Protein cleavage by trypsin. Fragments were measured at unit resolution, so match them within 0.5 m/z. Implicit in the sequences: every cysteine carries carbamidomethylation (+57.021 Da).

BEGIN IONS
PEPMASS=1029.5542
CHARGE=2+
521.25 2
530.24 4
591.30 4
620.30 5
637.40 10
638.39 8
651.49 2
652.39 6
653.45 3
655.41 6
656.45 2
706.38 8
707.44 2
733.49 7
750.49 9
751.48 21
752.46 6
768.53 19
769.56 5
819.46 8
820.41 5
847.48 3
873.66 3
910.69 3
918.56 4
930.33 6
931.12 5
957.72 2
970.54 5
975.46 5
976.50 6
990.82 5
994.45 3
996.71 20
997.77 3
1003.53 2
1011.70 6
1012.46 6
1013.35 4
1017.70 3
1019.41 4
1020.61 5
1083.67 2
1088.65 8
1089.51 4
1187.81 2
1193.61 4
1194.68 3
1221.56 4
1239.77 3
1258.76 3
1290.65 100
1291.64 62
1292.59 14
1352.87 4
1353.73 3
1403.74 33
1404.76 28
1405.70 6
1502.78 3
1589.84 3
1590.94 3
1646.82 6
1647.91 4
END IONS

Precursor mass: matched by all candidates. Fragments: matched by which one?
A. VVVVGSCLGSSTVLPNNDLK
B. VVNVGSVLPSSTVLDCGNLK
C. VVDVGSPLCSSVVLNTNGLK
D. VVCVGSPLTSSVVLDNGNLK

VVNVGSVLPSSTVLDCGNLK, candidate B.

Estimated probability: 0.90
Peaks accounted for: {"y5": 591.30, "b7-H2O": 637.40, "b7": 655.41, "b7 iso1": 656.45, "y6": 706.38, "y6 iso1": 707.44, "b8-H2O": 750.49, "b8-NH3": 751.48, "b8-NH3 iso1": 752.46, "b8": 768.53, "b8 iso1": 769.56, "y7": 819.46, "y7 iso1": 820.41, "b9-H2O": 847.48, "y17++": 873.66, "y8": 918.56, "y9": 1019.41, "precursor-H2O++": 1020.61, "y10-H2O": 1088.65, "y11": 1193.61, "y11 iso1": 1194.68, "b13": 1239.77, "y12": 1290.65, "y12 iso1": 1291.64, "b14": 1352.87, "b14 iso1": 1353.73, "y13": 1403.74, "y13 iso1": 1404.76, "y14": 1502.78, "y15": 1589.84, "y15 iso1": 1590.94, "y16": 1646.82, "y16 iso1": 1647.91}